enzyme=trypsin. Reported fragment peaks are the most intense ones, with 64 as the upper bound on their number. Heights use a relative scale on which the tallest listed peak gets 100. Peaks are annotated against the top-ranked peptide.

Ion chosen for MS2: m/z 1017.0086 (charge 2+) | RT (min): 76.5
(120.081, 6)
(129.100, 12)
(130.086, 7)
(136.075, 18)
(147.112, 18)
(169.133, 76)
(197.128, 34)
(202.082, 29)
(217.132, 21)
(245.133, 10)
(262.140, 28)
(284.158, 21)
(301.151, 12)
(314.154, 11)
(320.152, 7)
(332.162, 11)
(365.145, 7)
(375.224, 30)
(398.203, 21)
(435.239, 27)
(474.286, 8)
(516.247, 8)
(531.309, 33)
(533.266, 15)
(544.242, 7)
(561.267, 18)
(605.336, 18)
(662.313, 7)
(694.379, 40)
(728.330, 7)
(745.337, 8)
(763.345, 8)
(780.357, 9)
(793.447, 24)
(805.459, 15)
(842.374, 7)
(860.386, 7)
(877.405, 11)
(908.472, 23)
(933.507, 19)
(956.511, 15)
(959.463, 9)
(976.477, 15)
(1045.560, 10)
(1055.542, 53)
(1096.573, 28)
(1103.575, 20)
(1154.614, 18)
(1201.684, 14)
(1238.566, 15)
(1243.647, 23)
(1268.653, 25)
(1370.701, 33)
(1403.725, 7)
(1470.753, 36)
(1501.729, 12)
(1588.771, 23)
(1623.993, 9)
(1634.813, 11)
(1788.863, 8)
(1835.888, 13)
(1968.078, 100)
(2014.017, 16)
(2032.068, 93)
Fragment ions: 435.239 [y3 +PYR]; 605.336 [y5 +GL]; 805.459 [y7 +SL]; 933.507 [y8 +Q]; 1096.573 [y9 +Y]; 1243.647 [y10 +F]; 1501.729 [y12 +EE]; 1588.771 [y13 +S]; 1788.863 [y15 +SL]; 245.133 [b2 +MI]; 332.162 [b3 +S]; 314.154 [b3-H2O]; 120.081 [F immonium]; 136.075 [Y immonium]
Candidates:
1. MISLSEEFYQSLGLPYR | secure, 99%
PTMs: none; Formula: C93H141N21O28S; Monoisotopic mass: 2031.9976 Da; Mass error: +2.5 ppm; Bonds covered: 10 of 16; Observed mass: 2032.003 Da